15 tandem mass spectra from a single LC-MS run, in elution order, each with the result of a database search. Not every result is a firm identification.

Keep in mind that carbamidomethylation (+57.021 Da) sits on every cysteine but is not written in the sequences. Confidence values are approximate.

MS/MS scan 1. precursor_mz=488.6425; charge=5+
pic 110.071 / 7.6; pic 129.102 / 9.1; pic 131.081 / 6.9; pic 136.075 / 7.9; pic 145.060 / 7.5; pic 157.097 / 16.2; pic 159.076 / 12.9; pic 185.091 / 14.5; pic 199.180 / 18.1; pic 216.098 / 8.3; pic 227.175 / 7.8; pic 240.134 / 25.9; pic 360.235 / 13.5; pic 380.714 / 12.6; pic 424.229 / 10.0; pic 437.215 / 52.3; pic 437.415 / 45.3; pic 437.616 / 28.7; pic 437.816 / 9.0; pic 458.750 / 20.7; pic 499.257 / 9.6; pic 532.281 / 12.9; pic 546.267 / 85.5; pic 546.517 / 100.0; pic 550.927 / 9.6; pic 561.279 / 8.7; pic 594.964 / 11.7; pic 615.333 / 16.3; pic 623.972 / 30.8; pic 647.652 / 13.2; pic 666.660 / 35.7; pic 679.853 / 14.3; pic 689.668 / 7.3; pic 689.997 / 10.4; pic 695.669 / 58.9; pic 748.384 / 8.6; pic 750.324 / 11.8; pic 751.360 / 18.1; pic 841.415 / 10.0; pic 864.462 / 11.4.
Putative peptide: ASVPSGASTGEHEALELRDGDKGR [firm, 99%]
Intensity explained: 55%
Bond coverage: 14 of 23
Protein: Enolase (eno, A0A139LVL8)
Organism: Bacteroides intestinalis
Labelled peaks:
- Imm-H, 110.071
- a2, 131.081
- b2, 159.076
- int. SGA, 216.098
- b3-H2O, 240.134
- y3, 360.235
- y21(5+), 437.215
- y21(5+)+i, 437.415
- y21(5+)+2i, 437.616
- y21(5+)+3i, 437.816
- y8(2+), 458.750
- y5, 532.281
- y15(3+), 561.279
- y16(3+), 594.964
- y11(2+), 615.333
- y17(3+), 623.972
- y18(3+), 647.652
- y19(3+), 666.660
- y12(2+), 679.853
- y20(3+), 695.669
- y13(2+), 748.384
- y15(2+), 841.415

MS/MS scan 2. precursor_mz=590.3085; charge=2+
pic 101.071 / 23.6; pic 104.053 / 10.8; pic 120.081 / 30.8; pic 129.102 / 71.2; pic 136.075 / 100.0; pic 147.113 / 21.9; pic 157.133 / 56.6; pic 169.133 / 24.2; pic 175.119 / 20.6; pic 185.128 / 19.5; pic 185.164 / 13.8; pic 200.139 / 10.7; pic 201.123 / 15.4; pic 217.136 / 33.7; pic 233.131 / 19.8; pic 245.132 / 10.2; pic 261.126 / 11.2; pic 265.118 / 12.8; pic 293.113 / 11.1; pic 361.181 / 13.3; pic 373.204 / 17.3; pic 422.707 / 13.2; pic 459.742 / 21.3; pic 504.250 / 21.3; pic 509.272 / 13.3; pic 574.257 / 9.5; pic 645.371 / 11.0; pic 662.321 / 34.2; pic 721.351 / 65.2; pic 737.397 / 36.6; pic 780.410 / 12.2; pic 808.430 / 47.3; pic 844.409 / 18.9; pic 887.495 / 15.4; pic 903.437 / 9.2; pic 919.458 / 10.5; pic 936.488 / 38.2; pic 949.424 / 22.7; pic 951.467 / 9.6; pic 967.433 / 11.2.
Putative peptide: not identified

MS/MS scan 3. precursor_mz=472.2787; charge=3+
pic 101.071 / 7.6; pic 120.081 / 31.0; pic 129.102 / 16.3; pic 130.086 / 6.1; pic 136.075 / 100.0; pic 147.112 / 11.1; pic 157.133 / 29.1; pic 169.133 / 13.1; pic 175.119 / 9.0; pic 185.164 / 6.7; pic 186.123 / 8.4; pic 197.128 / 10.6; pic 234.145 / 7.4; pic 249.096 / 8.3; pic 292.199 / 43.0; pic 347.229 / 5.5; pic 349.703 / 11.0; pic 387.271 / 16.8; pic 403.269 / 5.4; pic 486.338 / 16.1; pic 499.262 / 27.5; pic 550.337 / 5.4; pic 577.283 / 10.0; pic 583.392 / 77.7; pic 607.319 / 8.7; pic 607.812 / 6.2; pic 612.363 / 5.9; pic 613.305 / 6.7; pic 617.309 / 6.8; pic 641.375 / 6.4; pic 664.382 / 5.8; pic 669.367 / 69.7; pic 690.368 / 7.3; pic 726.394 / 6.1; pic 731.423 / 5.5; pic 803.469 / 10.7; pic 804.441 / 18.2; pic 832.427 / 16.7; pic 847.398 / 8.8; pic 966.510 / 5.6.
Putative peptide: RAAAELGYPVIVR [firm, 99%]
Intensity explained: 62%
Bond coverage: 7 of 12
Labelled peaks:
- Imm-Y, 136.075
- int. PV-CO, 169.133
- y1, 175.119
- int. PV, 197.128
- y5(2+), 292.199
- y3, 387.271
- y4, 486.338
- b5, 499.262
- y5, 583.392
- a7, 641.375
- b7, 669.367
- y7, 803.469
- b8, 832.427

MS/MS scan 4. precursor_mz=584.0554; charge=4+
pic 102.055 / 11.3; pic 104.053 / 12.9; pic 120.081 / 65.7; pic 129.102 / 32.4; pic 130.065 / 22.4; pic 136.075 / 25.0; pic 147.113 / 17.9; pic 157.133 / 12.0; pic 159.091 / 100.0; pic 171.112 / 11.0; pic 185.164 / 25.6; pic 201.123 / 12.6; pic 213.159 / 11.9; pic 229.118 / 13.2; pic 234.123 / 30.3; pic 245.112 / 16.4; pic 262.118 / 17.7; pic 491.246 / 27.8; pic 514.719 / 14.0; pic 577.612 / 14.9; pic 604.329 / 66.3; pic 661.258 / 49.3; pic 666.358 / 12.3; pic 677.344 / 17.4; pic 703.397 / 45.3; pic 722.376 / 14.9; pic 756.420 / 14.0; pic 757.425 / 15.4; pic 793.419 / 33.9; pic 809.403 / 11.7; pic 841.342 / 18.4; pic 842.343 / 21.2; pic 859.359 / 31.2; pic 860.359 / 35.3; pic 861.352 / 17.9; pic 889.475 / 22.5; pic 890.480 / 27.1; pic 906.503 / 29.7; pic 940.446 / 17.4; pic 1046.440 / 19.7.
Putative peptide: IVNEPTAAALAYGIDKANKDMK [tentative, 60%]
Labelled peaks:
- Imm-E, 102.055
- Imm-M, 104.053
- y1-H2O, 129.102
- Imm-Y, 136.075
- y1, 147.113
- a2, 185.164
- b2, 213.159
- y12(2+), 677.344
Looks chimeric with: MREEDPTWVIEQSK (3+), giving y4 491.246, y5 604.329, b5 661.258, y6 703.397, b7 859.359, y7 889.475

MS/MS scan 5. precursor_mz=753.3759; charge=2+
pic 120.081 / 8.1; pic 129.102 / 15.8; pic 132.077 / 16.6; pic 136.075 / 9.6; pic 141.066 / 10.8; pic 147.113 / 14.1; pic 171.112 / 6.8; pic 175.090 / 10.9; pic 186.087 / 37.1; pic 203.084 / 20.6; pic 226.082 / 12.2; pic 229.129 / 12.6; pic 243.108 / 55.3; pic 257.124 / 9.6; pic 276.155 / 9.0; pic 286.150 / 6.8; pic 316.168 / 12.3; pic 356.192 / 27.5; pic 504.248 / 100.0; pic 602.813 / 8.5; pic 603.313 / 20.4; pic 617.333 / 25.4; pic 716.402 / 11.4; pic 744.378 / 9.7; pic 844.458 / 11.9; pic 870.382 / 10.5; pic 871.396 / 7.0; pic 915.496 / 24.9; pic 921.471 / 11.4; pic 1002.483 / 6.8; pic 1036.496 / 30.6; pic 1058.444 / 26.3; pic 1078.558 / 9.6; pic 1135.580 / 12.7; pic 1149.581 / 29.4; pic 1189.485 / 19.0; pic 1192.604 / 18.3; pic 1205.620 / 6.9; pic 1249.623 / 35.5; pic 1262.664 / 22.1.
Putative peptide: GGAAGGGYAQVLPMEK [firm, 99%]
Intensity explained: 56%
Bond coverage: 12 of 15
Labelled peaks:
- y1-H2O, 129.102
- Imm-Y, 136.075
- y1, 147.113
- b3, 186.087
- a4, 229.129
- int. AGGG, 243.108
- b4, 257.124
- y2, 276.155
- y4, 504.248
- y5, 617.333
- y6, 716.402
- y7, 844.458
- b11-H2O, 871.396
- y8, 915.496
- y9, 1078.558
- y10, 1135.580
- y11, 1192.604
- y12, 1249.623
Looks chimeric with: AMIMGMSSEAGYEK (2+), giving b2 203.084, b3 316.168, y8 870.382, y10 1058.444, y11 1189.485

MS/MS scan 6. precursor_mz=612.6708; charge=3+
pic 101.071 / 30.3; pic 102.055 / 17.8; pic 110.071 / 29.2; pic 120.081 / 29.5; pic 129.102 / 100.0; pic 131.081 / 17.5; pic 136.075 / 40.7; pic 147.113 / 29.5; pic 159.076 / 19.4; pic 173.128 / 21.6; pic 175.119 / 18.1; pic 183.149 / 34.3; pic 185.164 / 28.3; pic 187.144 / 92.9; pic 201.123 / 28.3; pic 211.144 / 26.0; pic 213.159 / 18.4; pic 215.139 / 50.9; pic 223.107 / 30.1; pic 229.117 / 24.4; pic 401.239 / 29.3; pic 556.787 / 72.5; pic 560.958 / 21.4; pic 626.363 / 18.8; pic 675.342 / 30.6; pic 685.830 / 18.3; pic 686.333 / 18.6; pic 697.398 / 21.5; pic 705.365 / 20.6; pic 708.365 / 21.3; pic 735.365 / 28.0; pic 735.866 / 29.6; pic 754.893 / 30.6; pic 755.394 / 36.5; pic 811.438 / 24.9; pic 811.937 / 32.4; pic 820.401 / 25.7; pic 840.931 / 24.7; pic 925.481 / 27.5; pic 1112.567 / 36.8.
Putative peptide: TLIVEVQQHIGENTVR [good, 90%]
Intensity explained: 35%
Bond coverage: 6 of 15
Protein: ATP synthase subunit beta (atpD, A0A414L9H7)
Organism: Bacteroides intestinalis
Labelled peaks:
- Imm-Q, 101.071
- Imm-E, 102.055
- Imm-H, 110.071
- y1, 175.119
- a2, 187.144
- b2, 215.139
- y6, 675.342
- y12(2+), 705.365
- y13(2+), 754.893
- y13(2+)+i, 755.394
- y14(2+), 811.438
- y14(2+)+i, 811.937
- y8, 925.481

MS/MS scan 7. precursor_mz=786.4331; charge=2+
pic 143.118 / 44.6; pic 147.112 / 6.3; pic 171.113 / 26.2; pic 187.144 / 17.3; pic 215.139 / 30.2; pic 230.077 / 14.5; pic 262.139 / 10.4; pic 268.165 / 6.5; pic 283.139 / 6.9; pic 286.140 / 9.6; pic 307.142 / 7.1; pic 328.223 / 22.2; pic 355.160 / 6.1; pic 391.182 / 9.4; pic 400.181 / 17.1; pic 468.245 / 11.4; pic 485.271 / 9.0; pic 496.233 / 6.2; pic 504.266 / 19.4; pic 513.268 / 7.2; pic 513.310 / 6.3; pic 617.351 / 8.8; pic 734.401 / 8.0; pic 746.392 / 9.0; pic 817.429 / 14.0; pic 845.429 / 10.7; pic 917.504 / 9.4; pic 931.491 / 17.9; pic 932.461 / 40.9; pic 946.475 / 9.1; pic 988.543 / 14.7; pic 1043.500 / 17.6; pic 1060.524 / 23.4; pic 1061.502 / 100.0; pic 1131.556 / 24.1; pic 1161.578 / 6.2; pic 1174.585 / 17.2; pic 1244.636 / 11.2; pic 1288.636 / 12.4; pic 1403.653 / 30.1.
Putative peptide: TIIIANTSNMPVAAR [firm, 99%]
Intensity explained: 26%
Bond coverage: 7 of 14
Labelled peaks:
- a2, 187.144
- b2, 215.139
- int. PVA, 268.165
- b3, 328.223
- y5, 513.310
- y8, 845.429
- y9, 946.475
- y10-NH3, 1043.500
- y10, 1060.524
- y11, 1131.556
- y12, 1244.636
Looks chimeric with: AVDNIEDAEILEDK (2+), giving y1 147.112, b2 171.113, y2 262.139, b3 286.140, y3 391.182, b4 400.181, y4 504.266, b5 513.268, y5 617.351, y6 746.392, y7 817.429, y8 932.461, y9 1061.502, y10 1174.585, y12 1403.653

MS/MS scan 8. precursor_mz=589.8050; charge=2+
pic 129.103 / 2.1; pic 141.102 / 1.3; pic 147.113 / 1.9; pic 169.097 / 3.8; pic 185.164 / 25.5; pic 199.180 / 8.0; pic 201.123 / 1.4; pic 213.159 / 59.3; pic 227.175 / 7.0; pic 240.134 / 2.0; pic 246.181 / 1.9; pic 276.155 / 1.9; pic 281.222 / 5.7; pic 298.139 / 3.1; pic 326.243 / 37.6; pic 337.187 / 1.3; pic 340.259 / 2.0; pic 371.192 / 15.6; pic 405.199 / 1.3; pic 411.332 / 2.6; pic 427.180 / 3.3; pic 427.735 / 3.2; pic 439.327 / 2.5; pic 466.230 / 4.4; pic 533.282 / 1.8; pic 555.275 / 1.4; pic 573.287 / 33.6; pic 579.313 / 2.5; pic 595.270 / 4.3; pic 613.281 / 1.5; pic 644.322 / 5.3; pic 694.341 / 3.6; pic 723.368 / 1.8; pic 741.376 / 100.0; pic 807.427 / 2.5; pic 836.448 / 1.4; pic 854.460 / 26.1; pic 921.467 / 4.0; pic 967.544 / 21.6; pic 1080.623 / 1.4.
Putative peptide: GTVNLDFADVK [good, 90%]
Intensity explained: 5%
Bond coverage: 6 of 10
Labelled peaks:
- y1-H2O, 129.103
- y1, 147.113
- b3-H2O, 240.134
- y2, 246.181
- y5, 579.313
- y6, 694.341
- y7, 807.427
- y8, 921.467
Looks chimeric with: VLILPAPAEEK (2+), giving b2 213.159, y2 276.155, b3 326.243, y3 405.199, b4 439.327, y5 573.287, y6 644.322, y7 741.376, y8 854.460, y9 967.544, y10 1080.623

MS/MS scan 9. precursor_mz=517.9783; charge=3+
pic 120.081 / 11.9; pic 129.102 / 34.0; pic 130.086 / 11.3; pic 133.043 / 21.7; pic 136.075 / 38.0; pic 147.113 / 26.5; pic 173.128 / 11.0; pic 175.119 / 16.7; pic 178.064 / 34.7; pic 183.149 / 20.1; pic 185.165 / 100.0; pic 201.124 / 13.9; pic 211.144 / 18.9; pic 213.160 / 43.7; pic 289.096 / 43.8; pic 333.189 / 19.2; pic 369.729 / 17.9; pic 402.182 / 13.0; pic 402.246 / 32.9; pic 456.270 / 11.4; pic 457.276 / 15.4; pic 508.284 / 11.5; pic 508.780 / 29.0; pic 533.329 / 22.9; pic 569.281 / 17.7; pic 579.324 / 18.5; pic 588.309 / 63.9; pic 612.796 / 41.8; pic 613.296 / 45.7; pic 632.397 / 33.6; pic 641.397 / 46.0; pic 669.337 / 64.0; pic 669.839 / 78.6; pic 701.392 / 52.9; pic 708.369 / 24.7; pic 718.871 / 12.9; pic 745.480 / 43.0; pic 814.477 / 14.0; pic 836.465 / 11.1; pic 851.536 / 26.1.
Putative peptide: ALKGTGIPLIADGGLR [good, 90%]
Intensity explained: 23%
Bond coverage: 6 of 15
Labelled peaks:
- y1, 175.119
- b8(2+), 369.729
- y4, 402.246
- y9(2+), 456.270
- y6, 588.309
- b7, 641.397
- y7, 701.392
- y8, 814.477
- b9, 851.536
Looks chimeric with: LVLSADDKEFVGTR (3+), giving b2 213.160, y3 333.189, y5 579.324, y6 708.369, y7 836.465

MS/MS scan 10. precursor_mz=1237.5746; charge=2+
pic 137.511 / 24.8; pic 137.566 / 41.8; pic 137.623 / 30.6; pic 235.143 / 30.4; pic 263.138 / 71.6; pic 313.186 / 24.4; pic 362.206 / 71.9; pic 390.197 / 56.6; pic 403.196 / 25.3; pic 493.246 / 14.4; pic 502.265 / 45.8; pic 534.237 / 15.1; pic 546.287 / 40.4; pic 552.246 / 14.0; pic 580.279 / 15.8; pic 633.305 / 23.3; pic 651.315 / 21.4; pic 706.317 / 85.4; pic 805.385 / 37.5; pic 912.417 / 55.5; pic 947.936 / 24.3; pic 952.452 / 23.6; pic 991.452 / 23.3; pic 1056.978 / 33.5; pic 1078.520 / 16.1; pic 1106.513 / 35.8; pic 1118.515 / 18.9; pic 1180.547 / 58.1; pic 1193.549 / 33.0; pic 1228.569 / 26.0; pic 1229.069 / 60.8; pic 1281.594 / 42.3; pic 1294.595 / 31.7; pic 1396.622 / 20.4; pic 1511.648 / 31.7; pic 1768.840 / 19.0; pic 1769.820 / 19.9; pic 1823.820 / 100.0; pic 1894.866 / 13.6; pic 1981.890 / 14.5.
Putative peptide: YVVMSAPSKDDTPMFVCGVNEK [firm, 99%]
Intensity explained: 83%
Bond coverage: 14 of 21
Labelled peaks:
- a2, 235.143
- b2, 263.138
- int. PSK, 313.186
- b3, 362.206
- y3, 390.197
- b4, 493.246
- y5, 546.287
- b5, 580.279
- b6-H2O, 633.305
- b6, 651.315
- y6, 706.317
- y7, 805.385
- y16(2+), 912.417
- y17(2+), 947.936
- y8, 952.452
- y18(2+), 991.452
- y19(2+), 1056.978
- b10, 1078.520
- y20(2+), 1106.513
- y10, 1180.547
- b11, 1193.549
- precursor-H2O(2+), 1228.569
- precursor-H2O(2+)+i, 1229.069
- y11, 1281.594
- b12, 1294.595
- y12, 1396.622
- y13, 1511.648
- b16, 1768.840
- y16, 1823.820
- y17, 1894.866
- y18, 1981.890

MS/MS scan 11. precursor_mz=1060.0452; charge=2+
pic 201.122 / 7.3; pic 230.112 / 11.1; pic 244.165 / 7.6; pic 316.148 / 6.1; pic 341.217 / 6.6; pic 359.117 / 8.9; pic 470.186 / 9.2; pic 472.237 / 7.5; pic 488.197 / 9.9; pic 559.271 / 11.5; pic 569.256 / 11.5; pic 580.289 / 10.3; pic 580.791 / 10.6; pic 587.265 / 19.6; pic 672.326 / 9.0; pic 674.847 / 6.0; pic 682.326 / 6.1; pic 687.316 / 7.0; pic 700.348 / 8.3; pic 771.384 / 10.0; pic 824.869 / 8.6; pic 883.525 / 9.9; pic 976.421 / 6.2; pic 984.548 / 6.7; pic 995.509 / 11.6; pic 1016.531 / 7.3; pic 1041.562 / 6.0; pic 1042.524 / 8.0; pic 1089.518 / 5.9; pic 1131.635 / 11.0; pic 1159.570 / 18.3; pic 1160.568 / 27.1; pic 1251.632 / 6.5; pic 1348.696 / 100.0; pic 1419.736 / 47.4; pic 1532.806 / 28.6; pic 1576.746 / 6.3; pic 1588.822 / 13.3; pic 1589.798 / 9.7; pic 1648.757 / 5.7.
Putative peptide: EVSDGVIAPGYTDEALEILK [good, 90%]
Intensity explained: 58%
Bond coverage: 7 of 19
Labelled peaks:
- a2, 201.122
- b3, 316.148
- int. GVIA, 341.217
- b5-H2O, 470.186
- b5, 488.197
- a6, 559.271
- b6-H2O, 569.256
- b6, 587.265
- y12(2+), 674.847
- b7-H2O, 682.326
- b7, 700.348
- b8, 771.384
- y19(2+), 995.509
- y11, 1251.632
- y12, 1348.696
- y13, 1419.736
- y14, 1532.806

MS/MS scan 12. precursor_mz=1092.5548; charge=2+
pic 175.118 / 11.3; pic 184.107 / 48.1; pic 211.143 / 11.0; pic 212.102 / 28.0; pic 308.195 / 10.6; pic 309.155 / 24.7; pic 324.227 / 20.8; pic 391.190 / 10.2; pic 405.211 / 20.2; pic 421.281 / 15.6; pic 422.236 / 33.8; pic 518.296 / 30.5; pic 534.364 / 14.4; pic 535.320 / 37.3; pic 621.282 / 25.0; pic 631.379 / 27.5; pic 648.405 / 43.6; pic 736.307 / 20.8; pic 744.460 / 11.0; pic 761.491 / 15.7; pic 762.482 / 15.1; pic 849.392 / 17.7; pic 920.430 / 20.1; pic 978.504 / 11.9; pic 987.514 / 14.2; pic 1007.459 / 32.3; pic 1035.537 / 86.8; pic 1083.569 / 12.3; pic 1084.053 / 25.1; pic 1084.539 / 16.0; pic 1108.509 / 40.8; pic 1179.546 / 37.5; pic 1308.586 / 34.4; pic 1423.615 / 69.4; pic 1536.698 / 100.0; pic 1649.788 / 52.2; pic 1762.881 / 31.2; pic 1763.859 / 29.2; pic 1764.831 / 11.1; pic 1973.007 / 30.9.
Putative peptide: NPPILILDEATSALDTESER [firm, 99%]
Intensity explained: 88%
Bond coverage: 17 of 19
Labelled peaks:
- y1, 175.118
- a2, 184.107
- int. PI, 211.143
- b2, 212.102
- int. PPI, 308.195
- b3, 309.155
- int. PIL, 324.227
- y3, 391.190
- b4-NH3, 405.211
- int. PPIL, 421.281
- b4, 422.236
- b5-NH3, 518.296
- int. PPILI, 534.364
- b5, 535.320
- y5, 621.282
- b6-NH3, 631.379
- b6, 648.405
- y6, 736.307
- b7-NH3, 744.460
- b7, 761.491
- y7, 849.392
- y8, 920.430
- y9, 1007.459
- y19(2+), 1035.537
- y10, 1108.509
- y11, 1179.546
- y12, 1308.586
- y13, 1423.615
- y14, 1536.698
- y15, 1649.788
- y16, 1762.881
- y18, 1973.007

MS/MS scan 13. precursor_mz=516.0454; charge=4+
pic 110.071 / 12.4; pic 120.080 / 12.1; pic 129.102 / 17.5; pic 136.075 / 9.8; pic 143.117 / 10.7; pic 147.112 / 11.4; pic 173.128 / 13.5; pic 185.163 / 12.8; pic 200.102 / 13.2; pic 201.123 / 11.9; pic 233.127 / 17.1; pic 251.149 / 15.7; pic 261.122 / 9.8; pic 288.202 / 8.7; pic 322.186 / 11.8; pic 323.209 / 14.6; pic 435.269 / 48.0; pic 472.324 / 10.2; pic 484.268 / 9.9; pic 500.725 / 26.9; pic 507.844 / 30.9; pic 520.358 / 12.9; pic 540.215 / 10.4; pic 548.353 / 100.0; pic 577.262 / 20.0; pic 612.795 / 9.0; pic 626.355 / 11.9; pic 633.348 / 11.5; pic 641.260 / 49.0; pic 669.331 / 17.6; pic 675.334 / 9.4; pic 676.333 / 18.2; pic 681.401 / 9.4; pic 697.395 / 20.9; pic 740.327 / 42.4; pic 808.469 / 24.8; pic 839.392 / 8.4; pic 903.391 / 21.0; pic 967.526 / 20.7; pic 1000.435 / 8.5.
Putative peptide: GKGAAIGAAVGAAVGTGAGVAIGHK [good, 90%]
Intensity explained: 17%
Bond coverage: 6 of 24
Labelled peaks:
- Imm-H, 110.071
- y1-H2O, 129.102
- y1, 147.112
- y11(2+), 484.268
- b8, 626.355
- y15(2+), 633.348
- y7, 681.401
- b9, 697.395
- y11, 967.526
Looks chimeric with: HLALLPYVTDMM[Oxidation]K (3+), giving b2 251.149, b3 322.186, b4 435.269, y4 540.215, b5 548.353, y5 641.260, y6 740.327, b7 808.469, y7 903.391, y8 1000.435

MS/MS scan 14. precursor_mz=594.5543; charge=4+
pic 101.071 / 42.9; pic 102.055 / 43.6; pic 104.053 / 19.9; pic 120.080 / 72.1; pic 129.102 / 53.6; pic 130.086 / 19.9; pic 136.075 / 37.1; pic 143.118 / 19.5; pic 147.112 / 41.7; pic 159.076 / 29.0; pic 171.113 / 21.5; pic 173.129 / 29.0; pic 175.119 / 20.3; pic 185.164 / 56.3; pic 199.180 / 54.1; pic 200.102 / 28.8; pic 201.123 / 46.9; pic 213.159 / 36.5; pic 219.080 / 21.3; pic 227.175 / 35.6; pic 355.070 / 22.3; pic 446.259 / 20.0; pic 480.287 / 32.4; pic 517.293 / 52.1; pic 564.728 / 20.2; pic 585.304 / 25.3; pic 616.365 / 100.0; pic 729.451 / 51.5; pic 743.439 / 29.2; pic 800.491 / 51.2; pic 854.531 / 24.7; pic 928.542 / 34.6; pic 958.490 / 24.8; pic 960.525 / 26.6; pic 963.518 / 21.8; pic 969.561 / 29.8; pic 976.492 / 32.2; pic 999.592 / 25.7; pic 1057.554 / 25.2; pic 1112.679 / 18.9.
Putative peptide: TGDDAGDGTTTATVLAQAIVAEGLK [good, 90%]
Intensity explained: 42%
Bond coverage: 10 of 24
Labelled peaks:
- Imm-Q, 101.071
- Imm-E, 102.055
- y1-H2O, 129.102
- y1-NH3, 130.086
- y1, 147.112
- b2, 159.076
- y4, 446.259
- y5, 517.293
- y6, 616.365
- y7, 729.451
- y8, 800.491
- y9, 928.542
- y10, 999.592
- y11, 1112.679

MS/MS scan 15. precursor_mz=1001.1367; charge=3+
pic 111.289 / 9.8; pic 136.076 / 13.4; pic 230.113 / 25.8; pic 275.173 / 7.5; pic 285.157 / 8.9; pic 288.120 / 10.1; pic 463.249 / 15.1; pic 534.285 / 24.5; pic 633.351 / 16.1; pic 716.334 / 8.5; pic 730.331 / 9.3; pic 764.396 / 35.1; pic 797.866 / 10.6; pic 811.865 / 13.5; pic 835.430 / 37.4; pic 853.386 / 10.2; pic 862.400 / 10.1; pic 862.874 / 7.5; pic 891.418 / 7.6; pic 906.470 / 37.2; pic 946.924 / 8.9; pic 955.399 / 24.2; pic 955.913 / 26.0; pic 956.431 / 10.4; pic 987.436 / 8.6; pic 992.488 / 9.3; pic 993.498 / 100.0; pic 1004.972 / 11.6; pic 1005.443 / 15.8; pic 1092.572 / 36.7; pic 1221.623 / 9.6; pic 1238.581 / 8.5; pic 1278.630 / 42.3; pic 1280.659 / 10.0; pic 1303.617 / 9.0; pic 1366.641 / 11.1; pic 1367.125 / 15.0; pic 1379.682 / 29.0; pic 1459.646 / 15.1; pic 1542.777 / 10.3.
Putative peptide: IGVGAENCADKESGAYTGEVSAAMVASTGAK [good, 90%]
Intensity explained: 75%
Bond coverage: 14 of 30
Protein: Triosephosphate isomerase (tpiA, A0A414LFT1)
Organism: Bacteroides intestinalis
Labelled peaks:
- Imm-Y, 136.076
- int. SAA, 230.113
- y3, 275.173
- int. GVGA, 285.157
- int. TGE, 288.120
- y5, 463.249
- y6, 534.285
- y7, 633.351
- b15(2+), 730.331
- y8, 764.396
- b16(2+), 811.865
- y9, 835.430
- b17-H2O(2+), 853.386
- b17(2+), 862.400
- y10, 906.470
- b19(2+), 955.399
- b10, 987.436
- y11, 993.498
- y12, 1092.572
- y13, 1221.623
- y14, 1278.630
- y15, 1379.682
- b15, 1459.646
- y16, 1542.777

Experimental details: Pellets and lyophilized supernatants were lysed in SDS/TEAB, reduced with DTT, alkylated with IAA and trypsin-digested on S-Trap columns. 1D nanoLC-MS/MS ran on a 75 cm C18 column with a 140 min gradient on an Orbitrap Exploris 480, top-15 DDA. Proteolysis: trypsin. Precursors were fragmented using HCD; instrument: Orbitrap Exploris 480.